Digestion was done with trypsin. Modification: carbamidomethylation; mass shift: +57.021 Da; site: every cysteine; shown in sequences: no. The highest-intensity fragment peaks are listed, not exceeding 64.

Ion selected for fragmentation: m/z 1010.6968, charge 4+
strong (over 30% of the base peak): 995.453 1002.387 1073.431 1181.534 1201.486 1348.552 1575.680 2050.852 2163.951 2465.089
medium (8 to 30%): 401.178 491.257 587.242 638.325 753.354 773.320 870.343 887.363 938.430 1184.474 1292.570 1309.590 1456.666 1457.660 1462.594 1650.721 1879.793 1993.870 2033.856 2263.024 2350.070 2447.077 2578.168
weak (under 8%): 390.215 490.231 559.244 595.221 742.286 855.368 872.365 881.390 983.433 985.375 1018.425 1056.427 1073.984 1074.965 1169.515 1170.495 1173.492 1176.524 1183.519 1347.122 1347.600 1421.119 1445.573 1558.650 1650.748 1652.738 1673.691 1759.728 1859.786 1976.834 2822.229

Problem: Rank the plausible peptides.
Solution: REDGEWNDAQFNLDSVLGNNDGHFQWGGQDFTGSAR
Est. probability: 99%

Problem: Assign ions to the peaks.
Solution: y4 at 390.215 | b3 at 401.178 | int(FNLD) at 490.231 | y5 at 491.257 | a5 at 559.244 | b5 at 587.242 | y6 at 638.325 | y7 at 753.354 | b6 at 773.320 | b7-NH3 at 870.343 | b7 at 887.363 | y9 at 938.430 | b8-NH3 at 985.375 | y10 at 995.453 | b8 at 1002.387 | b9 at 1073.431 | y20-NH3++ at 1073.984 | a10 at 1173.492 | y11 at 1181.534 | b10-NH3 at 1184.474 | b10 at 1201.486 | b23++ at 1292.570 | y12 at 1309.590 | b11 at 1348.552 | b25-H2O++ at 1421.119 | b12-NH3 at 1445.573 | y13 at 1456.666 | y13 isotope at 1457.660 | b12 at 1462.594 | b13-NH3 at 1558.650 | b13 at 1575.680 | y15 at 1650.748 | b14-NH3 at 1673.691 | b15-H2O at 1759.728 | b16-NH3 at 1859.786 | y17 at 1879.793 | y18-NH3 at 1976.834 | y18 at 1993.870 | y19-NH3 at 2033.856 | y19 at 2050.852 | y20 at 2163.951 | y21 at 2263.024 | y22 at 2350.070 | b22 at 2447.077 | y23 at 2465.089 | y24 at 2578.168 | y26-NH3 at 2822.229

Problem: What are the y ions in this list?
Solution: y4, y5, y6, y7, y9, y10, y11, y12, y13, y15, y17, y18, y19, y20, y21, y22, y23 and y24.

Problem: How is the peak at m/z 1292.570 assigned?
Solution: m/z 1292.570 is labelled b23++, which refers to the first 23 residues (REDGEWNDAQFNLDSVLGNNDGH), charge 2+.

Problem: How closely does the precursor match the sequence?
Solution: The expected m/z is 1010.6958, making the error +1.0 ppm.